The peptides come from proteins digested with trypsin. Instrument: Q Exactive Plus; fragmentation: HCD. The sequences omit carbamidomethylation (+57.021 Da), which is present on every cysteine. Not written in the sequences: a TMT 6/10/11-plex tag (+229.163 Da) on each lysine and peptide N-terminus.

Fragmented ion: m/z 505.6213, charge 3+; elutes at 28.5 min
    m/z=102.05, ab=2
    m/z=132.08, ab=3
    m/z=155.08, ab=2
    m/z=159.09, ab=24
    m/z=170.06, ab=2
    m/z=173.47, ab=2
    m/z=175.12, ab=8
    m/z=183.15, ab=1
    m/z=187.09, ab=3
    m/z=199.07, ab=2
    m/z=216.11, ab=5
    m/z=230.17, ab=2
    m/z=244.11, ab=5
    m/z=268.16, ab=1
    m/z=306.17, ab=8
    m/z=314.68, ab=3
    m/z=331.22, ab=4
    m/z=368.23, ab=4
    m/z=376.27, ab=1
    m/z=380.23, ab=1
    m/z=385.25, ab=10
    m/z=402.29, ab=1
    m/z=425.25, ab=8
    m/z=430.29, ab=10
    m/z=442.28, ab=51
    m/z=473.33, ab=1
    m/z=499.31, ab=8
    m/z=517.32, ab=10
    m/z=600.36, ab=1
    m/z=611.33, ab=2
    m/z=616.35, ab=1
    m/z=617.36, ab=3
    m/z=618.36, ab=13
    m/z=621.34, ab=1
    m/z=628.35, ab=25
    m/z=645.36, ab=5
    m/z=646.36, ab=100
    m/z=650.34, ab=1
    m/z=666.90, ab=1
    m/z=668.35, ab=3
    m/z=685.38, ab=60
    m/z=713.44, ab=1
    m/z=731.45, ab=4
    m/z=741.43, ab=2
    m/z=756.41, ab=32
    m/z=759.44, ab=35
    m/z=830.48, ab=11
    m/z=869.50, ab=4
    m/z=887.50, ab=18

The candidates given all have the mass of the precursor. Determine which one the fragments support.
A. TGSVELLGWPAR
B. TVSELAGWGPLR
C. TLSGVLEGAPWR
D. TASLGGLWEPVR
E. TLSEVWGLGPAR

Answer B: TVSELAGWGPLR. Tally of matched b and y ions: 2 for A, 15 for B, 2 for C, 2 for D and 4 for E.

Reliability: 99%
Fragment ions:
b4 646.36
y6 685.38
y4 442.28
b5 759.44
y7 756.41
y5 628.35
immonium W 159.09
b7 887.50
a4 618.36
b6 830.48
b3 517.32
y3 385.25
b2 430.29
b3-H2O 499.31
y1 175.12
y5-NH3++ 306.17
y4-NH3 425.25
internal-GW 244.11
internal-GW-CO 216.11
a5 731.45
y8 869.50
y3-NH3 368.23
b1 331.22
y5++ 314.68
y6-NH3 668.35
immonium E 102.05
tag ion 230.17
internal-GP 155.08
b5-H2O 741.43
y5-NH3 611.33
a2 402.29
internal-GPL 268.16